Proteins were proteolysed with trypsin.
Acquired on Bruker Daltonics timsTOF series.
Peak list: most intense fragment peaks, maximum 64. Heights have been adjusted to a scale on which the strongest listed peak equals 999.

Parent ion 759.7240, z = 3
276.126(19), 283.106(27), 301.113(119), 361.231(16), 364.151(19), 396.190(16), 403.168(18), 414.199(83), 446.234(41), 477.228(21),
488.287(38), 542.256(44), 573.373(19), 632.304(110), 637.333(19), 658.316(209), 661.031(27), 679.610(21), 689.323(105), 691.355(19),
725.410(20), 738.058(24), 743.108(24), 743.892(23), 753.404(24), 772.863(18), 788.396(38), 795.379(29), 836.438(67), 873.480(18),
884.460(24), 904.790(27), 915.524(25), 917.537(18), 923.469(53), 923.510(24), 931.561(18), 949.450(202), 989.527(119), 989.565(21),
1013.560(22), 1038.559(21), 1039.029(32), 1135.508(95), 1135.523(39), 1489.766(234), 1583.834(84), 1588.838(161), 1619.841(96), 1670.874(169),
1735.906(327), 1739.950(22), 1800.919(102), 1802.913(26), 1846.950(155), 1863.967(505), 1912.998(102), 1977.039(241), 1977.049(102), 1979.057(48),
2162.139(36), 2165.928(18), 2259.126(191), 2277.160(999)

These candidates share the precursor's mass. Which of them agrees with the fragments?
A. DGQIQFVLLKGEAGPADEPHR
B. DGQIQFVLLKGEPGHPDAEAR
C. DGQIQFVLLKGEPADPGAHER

DGQIQFVLLKGEPGHPDAEAR, candidate B. Matching b and y ions: 14 for A, 18 for B and 14 for C.

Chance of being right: 0.99
Annotated peaks: {"y4+": 446.234, "y6+": 658.316, "y7+": 795.379, "y9+": 949.450, "y11+": 1135.508, "y12++": 632.304, "y14+": 1489.766, "y15+": 1588.838, "y16+": 1735.906, "y17+": 1863.967, "y18+": 1977.049, "y20+": 2162.139, "b3+": 301.113, "b4+": 414.199, "b5+": 542.256, "b6+": 689.323, "b7+": 788.396, "b15+": 1619.841, "y17-NH3+": 1846.950, "b3-H2O+": 283.106, "b4-H2O+": 396.190, "parent+": 2277.160, "internal-IQFV": 488.287}
Further peaks fit a co-eluting peptide: AEYLESPTIDEREQEVLVR/3 at m/z 759.38, with b3+ 364.151, y13+ 1583.834, y14+ 1670.874, y16+ 1912.998